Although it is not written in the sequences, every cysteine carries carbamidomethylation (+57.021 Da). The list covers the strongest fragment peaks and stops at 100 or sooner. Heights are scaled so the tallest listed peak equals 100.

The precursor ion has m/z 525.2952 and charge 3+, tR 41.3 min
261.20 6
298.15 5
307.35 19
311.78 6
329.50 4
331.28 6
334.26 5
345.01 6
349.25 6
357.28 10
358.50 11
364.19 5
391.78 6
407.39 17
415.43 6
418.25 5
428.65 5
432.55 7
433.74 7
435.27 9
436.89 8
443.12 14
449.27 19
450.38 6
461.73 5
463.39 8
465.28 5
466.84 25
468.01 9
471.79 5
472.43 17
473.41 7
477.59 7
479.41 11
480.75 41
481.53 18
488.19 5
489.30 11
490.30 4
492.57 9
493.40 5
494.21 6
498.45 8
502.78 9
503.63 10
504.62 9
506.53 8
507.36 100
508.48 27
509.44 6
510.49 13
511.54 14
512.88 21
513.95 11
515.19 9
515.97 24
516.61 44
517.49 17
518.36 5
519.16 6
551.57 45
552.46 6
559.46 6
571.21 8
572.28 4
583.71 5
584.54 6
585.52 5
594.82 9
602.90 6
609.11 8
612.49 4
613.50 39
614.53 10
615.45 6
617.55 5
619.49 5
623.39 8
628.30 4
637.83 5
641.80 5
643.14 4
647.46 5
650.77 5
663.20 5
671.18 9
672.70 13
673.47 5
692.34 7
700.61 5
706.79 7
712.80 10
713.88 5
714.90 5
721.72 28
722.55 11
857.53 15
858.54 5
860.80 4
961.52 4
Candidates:
1. MPKDFPPFPQKLK isolated at M+1 (near certain)
PTMs: none
Share of listed intensity explained: 29%
Bonds covered: 9 of 12
Observed mass: 1572.864 Da (M+1 peak)
Assignments: y4+ (516.61) | y5+ +P (613.50) | y5++ (307.35) | y7+ +PF (857.53) | y9++ +FP (551.57) | y10++ +D (609.11) | y11+++ +K (449.27) | y12++ +P (721.72) | b3+ +MPK (357.28) | b5+ +DF (619.49) | b7++ +PP (407.39) | b8++ +F (480.75) | y4+ isotope (517.49) | y5+ isotope (614.53) | y7+ isotope (858.54)

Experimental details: Digestion of the proteins employed trypsin. How were the spectra acquired? On LTQ Orbitrap, using CID. Fragment tolerance: 0.5 m/z.